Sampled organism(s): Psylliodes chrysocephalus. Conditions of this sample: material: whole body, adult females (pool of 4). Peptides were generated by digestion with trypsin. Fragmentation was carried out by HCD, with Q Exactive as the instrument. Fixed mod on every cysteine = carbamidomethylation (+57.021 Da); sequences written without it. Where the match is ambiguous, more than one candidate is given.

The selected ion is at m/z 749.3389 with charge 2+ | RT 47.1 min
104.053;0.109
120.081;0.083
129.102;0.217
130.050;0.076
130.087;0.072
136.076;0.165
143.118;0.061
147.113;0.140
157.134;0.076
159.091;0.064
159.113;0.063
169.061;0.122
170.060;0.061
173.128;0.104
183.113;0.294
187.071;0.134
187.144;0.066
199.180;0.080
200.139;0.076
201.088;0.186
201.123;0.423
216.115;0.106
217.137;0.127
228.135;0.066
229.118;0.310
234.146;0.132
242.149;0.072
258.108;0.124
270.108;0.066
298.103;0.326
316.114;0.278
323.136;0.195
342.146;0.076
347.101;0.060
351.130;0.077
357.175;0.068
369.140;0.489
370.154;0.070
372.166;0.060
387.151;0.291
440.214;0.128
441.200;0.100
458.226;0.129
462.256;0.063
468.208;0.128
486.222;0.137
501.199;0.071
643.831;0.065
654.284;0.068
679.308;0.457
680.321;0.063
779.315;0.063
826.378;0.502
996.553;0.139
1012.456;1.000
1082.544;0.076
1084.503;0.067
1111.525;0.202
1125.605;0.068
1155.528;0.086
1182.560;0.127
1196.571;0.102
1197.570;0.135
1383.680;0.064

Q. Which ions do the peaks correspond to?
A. 147.113 y1+ +K, 234.146 y2+ +S, 462.256 y4+ +EV, 679.308 y6+ +GC, 826.378 y7+ +F, 1012.456 y8+ +W, 1111.525 y9+ +V, 1182.560 y10+ +A, 187.071 b2+ +EG, 316.114 b3+ +E, 387.151 b4+ +A, 486.222 b5+ +V, 129.102 y1-H2O+, 130.087 y1-NH3+, 169.061 b2-H2O+, 298.103 b3-H2O+, 369.140 b4-H2O+, 468.208 b5-H2O+, 654.284 b6-H2O+, 458.226 a5+, 201.088 internal EA, 201.123 internal EV-CO, 229.118 internal EV, 258.108 internal GEA, 347.101 internal GCE, 357.175 internal GEAV, 120.081 imm. F, 159.091 imm. W

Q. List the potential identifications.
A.
- EGEAVWFGCEVSK [high, 99%]

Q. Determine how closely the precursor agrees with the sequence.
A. The calculated value is m/z 749.3376, and the resulting error is +1.8 ppm.

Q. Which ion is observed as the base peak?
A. m/z 1012.456 represents y8+, namely the last 8 residues (WFGCEVSK), charge 1+.

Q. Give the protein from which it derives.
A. Bleomycin hydrolase (PSYICH_LOCUS9097, A0A9P0CQS6), residues 323 to 335.

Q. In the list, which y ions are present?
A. y1, y2, y4, y6, y7, y8, y9 and y10.